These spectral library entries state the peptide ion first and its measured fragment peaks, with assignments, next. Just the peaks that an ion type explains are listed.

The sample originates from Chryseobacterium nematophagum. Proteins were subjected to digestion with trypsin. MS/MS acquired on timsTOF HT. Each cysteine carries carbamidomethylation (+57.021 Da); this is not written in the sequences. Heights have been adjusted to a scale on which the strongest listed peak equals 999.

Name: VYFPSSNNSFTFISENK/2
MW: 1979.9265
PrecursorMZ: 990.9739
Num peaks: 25
235.143 14 a2
263.139 45 b2
390.197 10 y3
410.205 38 b3
477.232 117 y4
590.315 37 y5
681.326 17 b6
737.384 41 y6
795.368 12 b7
838.434 28 y7
985.506 21 y8
996.443 19 b9
1072.530 17 y9
1143.506 12 b10
1186.573 21 y10
1387.645 20 y12
1474.685 14 y13
1504.693 11 b13
1553.717 61 y14-18
1571.736 999 y14
1701.783 28 y15-17
1718.804 499 y15
1816.803 13 b16-18
1881.876 22 y16
1980.940 412 precursor
ID confidence: 99%

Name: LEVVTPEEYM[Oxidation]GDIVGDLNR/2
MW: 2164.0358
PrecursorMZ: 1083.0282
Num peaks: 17
289.162 84 y2
342.204 383 b3
441.274 484 b4
514.321 102 a5
524.310 404 b5-18
542.321 999 b5
574.291 364 y5
673.360 259 y6
786.452 145 y7
912.413 115 y16^2
958.500 287 y9
1026.475 96 y18^2
1105.521 160 y10
1268.601 95 y11
1397.657 122 y12
1623.730 768 y14
1724.778 758 y15
ID confidence: 99%

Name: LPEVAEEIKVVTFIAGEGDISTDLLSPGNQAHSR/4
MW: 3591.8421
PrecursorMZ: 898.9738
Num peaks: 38
581.283 72 y5-17
645.873 69 b12-18^2
654.869 51 b12^2
655.295 91 internal PEVAEE
655.373 60 b12^2 iso1
719.396 52 b13-18^2
728.408 159 b13^2
768.377 202 b7
769.367 152 y7
775.948 144 b14-18^2
820.477 180 b15^2
846.932 56 y16-18^2
866.425 349 y8
881.467 87 b8
953.453 169 y9
968.459 50 y19-18^2
999.528 73 b19^2
1009.566 85 b9
1066.535 130 y10
1108.626 225 b10
1276.642 59 y12-18
1437.794 97 b13-18
1568.905 339 b14
1639.933 281 b15
1767.869 265 y17
1953.926 656 y19
2006.950 118 y20-18
2024.966 718 y20
2111.142 103 b20
2138.064 310 y21
2285.127 180 y22
2414.261 167 b23
2485.211 66 y24
2527.323 88 b24
3154.608 134 y30
3253.714 93 y31
3382.720 232 y32
3592.845 999 precursor
ID confidence: 99%